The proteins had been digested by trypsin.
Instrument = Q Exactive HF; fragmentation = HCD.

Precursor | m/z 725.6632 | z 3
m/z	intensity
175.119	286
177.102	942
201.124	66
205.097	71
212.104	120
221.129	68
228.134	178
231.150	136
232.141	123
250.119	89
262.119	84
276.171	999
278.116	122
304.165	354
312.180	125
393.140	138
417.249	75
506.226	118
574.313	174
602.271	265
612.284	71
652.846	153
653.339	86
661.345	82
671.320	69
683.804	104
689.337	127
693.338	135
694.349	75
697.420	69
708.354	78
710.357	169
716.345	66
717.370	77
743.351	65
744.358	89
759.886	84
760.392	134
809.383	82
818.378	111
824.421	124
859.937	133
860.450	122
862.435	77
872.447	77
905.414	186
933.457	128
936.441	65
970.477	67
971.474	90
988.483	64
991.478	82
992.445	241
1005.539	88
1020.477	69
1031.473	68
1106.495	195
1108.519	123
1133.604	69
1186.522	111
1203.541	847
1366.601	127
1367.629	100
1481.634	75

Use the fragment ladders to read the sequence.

Charge 3+ and m/z 725.6632 put the neutral mass of the precursor at 2173.968 Da.

Take water plus a proton (19.018) as the start and read the y series from the C-terminus:
y1 175.119: +156.101 = R
y2 312.180: +137.061 = H
y4 574.313: +262.133 = a gap that fits V + Y (order open)
y5 689.337: +115.024 = D
y6 818.378: +129.041 = E
y7 905.414: +87.036 = S
y8 992.445: +87.031 = S
y9 1106.495: +114.050 = N
y10 1203.541: +97.046 = P
y11 1366.601: +163.060 = Y
y12 1481.634: +115.033 = D
How far from the last y ion to MH+? 693.34 = a gap that this step does not resolve

b series, reading in from the N-terminus, initial value a proton (1.007):
b1 205.097: +204.090 = F with the terminal +57.02
b2 304.165: +99.068 = V
b3 417.249: +113.084 = L/I
b5 694.349: +277.100 = a gap that fits N + Y (order open)
b6 809.383: +115.034 = D

Reading, N- to C-terminus: [Carbamidomethyl]-FVL{277.100}DYPNSSED{262.133}HR (unresolved stretches are given as masses). Each L may be isoleucine.

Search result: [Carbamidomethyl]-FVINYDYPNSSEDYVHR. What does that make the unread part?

277.100 Da is NY, whose residues add up to 277.106.
262.133 Da is YV, whose residues add up to 262.132.
Whole peptide: calculated 2173.970 Da, measured 2173.968.

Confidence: probable, 90%
Fragment annotation: y1 (175.119), a1 (177.102), b1 (205.097), internal PN (212.104), internal IN (228.134), internal NY-CO (250.119), a2 (276.171), internal NY (278.116), b2 (304.165), y2 (312.180), internal NYD (393.140), b3 (417.249), internal INYD (506.226), y4 (574.313), y10^2 (602.271), y5-H2O (671.320), y11^2 (683.804), y5 (689.337), b5 (694.349), b6 (809.383), y6 (818.378), y7 (905.414), y8 (992.445), y9 (1106.495), y10-NH3 (1186.522), y10 (1203.541), y11 (1366.601), y12 (1481.634)